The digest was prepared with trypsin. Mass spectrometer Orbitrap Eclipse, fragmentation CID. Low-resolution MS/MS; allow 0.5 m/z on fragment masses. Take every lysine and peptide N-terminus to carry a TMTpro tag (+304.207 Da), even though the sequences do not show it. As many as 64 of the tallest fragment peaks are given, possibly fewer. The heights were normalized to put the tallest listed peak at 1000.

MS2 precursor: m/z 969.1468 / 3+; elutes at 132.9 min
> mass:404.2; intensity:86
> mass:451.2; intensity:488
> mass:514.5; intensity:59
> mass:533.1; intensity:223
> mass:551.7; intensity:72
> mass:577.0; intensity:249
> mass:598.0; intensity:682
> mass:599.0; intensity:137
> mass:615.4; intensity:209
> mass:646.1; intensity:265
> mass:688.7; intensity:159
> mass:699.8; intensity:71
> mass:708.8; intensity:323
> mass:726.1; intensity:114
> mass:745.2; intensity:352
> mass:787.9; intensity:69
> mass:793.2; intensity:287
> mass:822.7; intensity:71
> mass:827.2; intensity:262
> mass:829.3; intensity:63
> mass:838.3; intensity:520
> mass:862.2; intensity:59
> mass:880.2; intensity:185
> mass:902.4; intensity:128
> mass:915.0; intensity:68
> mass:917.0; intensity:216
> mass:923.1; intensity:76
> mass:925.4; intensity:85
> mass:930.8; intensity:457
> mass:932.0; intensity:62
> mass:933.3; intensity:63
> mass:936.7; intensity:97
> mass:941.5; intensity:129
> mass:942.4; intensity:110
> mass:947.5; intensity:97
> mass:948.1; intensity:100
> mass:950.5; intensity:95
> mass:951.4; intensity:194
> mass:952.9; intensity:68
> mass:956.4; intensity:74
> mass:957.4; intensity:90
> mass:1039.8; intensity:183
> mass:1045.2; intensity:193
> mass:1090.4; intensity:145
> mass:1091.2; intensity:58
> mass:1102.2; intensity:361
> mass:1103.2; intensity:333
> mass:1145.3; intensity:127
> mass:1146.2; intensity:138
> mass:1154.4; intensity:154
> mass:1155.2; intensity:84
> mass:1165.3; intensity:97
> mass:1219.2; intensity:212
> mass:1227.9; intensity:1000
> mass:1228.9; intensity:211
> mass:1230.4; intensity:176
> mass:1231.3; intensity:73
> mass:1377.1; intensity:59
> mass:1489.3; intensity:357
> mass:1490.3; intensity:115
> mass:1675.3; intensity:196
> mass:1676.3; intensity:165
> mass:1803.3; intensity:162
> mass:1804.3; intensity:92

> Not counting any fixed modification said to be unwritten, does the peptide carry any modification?
Yes, the peptide carries oxidation on M16.

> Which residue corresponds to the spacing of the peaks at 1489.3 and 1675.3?
Observed difference: 186.0. Matching residue: tryptophan (W). Residue mass: 186.1.

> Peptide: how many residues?
The peptide has 20 residues.

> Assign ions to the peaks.
451.2 is y1+ +K; 598.0 is y2+ +F; 726.1 is y3+ +Q; 827.2 is y4+ +T; 1102.2 is y7+ +GAM(ox); 551.7 is y7++; 1230.4 is y8+ +Q; 708.8 is y9++ +W; 822.7 is y11++ +DL; 880.2 is y12++ +D; 1165.3 is y17++; 577.0 is b3+ +SAN; 787.9 is b5+ +PN; 1146.2 is b8+ +EQT; 688.7 is b10++ +DD; 1489.3 is b11+ +L; 745.2 is b11++; 1675.3 is b12+ +W; 838.3 is b12++; 902.4 is b13++ +Q; 1039.8 is b16++ +GAM(ox); 1090.4 is b17++ +T; 1154.4 is b18++ +Q; 1227.9 is b19++ +F; 956.4 is y5-H2O+; 829.3 is b12-H2O++; 1145.3 is b18-H2O++; 646.1 is a4+; 930.8 is y13++ or b14++; 957.4 is b15-H2O++ or y5-NH3+; 1045.2 is y6+ or b7+; 599.0 is y2+ M+1; 1231.3 is y8+ M+1; 1490.3 is b11+ M+1; 1676.3 is b12+ M+1

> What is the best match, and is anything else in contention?
SANPNEQTDDLWQGAM(ox)TQFK
Est. probability: 0.99
Alternative assignments: none

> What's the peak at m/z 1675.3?
m/z 1675.3, ion b12+, the first 12 residues (SANPNEQTDDLW), charge 1+.

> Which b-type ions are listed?
b3, b5, b8, b10, b11, b12, b13, b16, b17, b18 and b19.

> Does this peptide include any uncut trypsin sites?
None present.

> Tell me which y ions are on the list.
y1, y2, y3, y4, y7, y8, y9, y11, y12 and y17.